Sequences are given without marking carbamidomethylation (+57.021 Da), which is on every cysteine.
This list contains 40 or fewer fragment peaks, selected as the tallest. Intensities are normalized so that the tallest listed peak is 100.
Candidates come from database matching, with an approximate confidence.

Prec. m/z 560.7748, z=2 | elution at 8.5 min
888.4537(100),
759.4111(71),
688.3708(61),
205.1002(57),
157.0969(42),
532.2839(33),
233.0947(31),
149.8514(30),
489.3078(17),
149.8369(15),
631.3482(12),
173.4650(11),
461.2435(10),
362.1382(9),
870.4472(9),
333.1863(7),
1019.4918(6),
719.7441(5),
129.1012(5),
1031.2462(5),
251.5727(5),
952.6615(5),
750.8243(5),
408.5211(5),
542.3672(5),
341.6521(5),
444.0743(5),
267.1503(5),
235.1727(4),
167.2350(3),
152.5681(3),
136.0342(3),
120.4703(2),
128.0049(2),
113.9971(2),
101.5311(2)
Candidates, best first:
1. TMEAGVAQGTR 99%
Modifications: none
Share of listed intensity explained: 76%
Bonds covered: 8 of 10
Peptide ends: one end was not made by the enzyme
Residues whose order the peaks leave open: G9-R11
Annotation:
333.19 → y3 +GTR
461.24 → y4 +Q
532.28 → y5 +A
631.35 → y6 +V
688.37 → y7 +G
759.41 → y8 +A
888.45 → y9 +E
1019.49 → y10 +M
233.09 → b2 +TM
362.14 → b3 +E
870.45 → y9-H2O
205.10 → a2
129.10 → int(GV-CO)
157.10 → int(GV)

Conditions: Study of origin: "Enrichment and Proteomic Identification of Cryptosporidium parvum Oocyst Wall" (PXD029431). Material from Cryptosporidium parvum was analysed. Oocyst walls purified after excystation (taurocholate/trypsin) on 70% Percoll; freeze-thaw, SDS/urea lysis, sonication; DTT/IAA, trypsin digestion; HPLC fractionation; nanoLC-MS/MS on Orbitrap (Q Exactive Plus), label-free, MaxQuant search. Sample conditions: strain: IId (subtype A19G1); material: oocyst wall (after excystation); extract: SDS/urea lysate, tryptic peptides. The protein sample was treated with trypsin for digestion. The experiment used HCD for fragmentation.